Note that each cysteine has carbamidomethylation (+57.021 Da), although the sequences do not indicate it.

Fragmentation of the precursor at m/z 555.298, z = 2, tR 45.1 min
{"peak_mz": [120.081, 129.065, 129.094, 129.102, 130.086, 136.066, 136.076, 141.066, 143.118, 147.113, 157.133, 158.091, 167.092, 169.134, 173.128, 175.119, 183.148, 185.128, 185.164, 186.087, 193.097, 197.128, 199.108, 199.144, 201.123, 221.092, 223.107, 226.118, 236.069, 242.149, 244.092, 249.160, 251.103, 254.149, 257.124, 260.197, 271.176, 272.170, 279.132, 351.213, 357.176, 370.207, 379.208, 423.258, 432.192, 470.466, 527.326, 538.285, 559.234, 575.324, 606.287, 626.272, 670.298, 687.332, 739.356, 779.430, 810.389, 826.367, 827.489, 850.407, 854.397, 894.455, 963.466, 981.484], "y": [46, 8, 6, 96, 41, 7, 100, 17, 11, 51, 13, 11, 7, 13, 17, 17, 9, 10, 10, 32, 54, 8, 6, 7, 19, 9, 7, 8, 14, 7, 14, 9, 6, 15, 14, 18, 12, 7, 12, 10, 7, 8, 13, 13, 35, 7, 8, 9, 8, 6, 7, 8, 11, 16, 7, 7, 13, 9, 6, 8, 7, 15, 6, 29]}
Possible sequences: {"KSDLQDYLK": "90%"}
PTMs: none
Share of listed intensity explained: 42%
Bond coverage: 7 of 8
Peak annotations:
| m/z | ion |
|---|---|
| 147.113 | y1 |
| 260.197 | y2 |
| 423.258 | y3 |
| 538.285 | y4 |
| 779.430 | y6 |
| 894.455 | y7 |
| 981.484 | y8 |
| 687.332 | b6 |
| 850.407 | b7 |
| 963.466 | b8 |
| 129.102 | y1-18 |
| 130.086 | y1-17 |
| 199.108 | b2-17 |
| 670.298 | b6-17 |
| 357.176 | int(DLQ) |
| 136.076 | imm(Y) |

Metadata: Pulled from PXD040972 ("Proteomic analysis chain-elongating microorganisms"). Sample conditions: organism: Clostridium kluyveri-dominated enrichment culture; material: cell pellet; medium: mineral medium. Protease for the digest: trypsin. Mass spectrometer Q Exactive, fragmentation HCD.